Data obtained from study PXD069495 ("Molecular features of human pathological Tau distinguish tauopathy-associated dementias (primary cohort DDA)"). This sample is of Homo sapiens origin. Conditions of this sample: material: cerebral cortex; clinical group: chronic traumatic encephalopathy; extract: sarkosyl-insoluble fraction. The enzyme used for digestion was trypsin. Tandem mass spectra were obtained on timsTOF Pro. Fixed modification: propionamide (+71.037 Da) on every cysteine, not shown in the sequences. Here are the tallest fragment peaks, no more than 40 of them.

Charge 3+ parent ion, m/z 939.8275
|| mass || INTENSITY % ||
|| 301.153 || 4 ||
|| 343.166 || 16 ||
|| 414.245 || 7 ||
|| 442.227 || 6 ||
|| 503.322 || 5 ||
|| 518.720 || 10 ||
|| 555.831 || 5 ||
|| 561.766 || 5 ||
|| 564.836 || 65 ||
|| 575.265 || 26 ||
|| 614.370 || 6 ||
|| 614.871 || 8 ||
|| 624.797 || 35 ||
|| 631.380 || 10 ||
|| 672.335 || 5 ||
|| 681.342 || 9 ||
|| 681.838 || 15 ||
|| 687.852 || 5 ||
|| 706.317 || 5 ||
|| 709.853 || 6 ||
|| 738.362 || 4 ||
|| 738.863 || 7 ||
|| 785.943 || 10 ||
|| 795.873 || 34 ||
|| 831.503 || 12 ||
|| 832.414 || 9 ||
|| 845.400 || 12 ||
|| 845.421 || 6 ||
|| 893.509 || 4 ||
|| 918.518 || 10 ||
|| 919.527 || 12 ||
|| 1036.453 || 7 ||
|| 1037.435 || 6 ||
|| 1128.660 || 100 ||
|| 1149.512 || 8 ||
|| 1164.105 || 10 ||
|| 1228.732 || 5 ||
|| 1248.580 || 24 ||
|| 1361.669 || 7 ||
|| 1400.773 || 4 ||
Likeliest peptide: N(deam)HLPQDSQDLVLGGDVPISSIQATIAK (confidence 80%); NHLPQ(deam)DSQDLVLGGDVPISSIQATIAK (confidence 15%)
The site of the modification is ambiguous.
Source protein: Tyrosine-protein phosphatase non-receptor type 23 (PTPN23, Q9H3S7); Taxon: Homo sapiens; Precursor neutral mass: 2816.461 Da
Annotated peaks for the first candidate: y5 (503.32); y6 (631.38); y8 (831.50); y9 (918.52); y11 (1128.66); y11^2 (564.84); y12^2 (614.37); b6 (706.32); b9 (1036.45); b9^2 (518.72); b10 (1149.51); b10^2 (575.27); b11 (1248.58); b11^2 (624.80); b12 (1361.67); b12^2 (681.34); b13^2 (709.85); b14^2 (738.36); b15^2 (795.87); b16^2 (845.40); y11-H2O^2 (555.83); b12-H2O^2 (672.34); internal-QAT (301.15); y12^2 13C (614.87); b12^2 13C (681.84); b14^2 13C (738.86)